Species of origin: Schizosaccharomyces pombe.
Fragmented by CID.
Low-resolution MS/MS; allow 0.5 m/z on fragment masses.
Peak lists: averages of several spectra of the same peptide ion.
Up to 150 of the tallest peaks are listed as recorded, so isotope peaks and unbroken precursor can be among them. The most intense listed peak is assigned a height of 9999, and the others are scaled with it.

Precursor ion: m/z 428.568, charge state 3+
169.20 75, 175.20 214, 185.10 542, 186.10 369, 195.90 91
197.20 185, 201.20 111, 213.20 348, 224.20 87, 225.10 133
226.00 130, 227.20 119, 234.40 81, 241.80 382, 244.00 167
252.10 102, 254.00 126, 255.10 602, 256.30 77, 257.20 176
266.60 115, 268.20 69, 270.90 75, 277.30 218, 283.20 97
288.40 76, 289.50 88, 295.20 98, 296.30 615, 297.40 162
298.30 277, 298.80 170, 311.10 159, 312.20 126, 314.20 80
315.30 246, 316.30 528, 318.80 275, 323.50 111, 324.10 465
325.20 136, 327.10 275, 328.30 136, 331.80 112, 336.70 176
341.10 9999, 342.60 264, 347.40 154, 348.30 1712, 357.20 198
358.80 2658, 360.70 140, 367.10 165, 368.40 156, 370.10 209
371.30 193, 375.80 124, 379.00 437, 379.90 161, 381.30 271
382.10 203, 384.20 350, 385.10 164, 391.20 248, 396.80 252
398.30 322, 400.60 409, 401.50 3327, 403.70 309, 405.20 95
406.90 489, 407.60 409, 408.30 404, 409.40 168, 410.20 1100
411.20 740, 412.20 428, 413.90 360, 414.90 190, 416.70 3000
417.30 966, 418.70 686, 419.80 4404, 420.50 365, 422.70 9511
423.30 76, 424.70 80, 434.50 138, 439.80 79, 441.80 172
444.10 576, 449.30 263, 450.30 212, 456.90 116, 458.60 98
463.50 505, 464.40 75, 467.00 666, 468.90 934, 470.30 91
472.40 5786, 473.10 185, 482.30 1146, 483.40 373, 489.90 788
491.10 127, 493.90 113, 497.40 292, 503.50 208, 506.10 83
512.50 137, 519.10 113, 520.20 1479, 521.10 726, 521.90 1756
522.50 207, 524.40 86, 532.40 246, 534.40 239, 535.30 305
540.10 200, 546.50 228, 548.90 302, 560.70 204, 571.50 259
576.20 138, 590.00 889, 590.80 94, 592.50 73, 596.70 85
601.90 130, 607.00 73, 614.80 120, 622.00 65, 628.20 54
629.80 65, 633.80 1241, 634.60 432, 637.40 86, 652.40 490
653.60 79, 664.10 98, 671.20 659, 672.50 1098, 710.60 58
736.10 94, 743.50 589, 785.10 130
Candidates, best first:
1) QLVGSM[Oxidation]GIGHLR (prob. 0.99)
Monoisotopic mass: 1282.6816 Da; Matched intensity: 43%; Source protein: Amidophosphoribosyltransferase (ade4, P41390); Protein positions: 66-77; Protein's organism: Schizosaccharomyces pombe
Assignments: y1 (175.20); b3 (341.10); y10^3 (348.30); b4 (398.30); b8^2 (401.50); precursor-H2O^3 (422.70); y9^2 (472.40); y4 (482.30); y4 iso1 (483.40); y10^2 (521.90); y6 (652.40); y6 iso1 (653.60)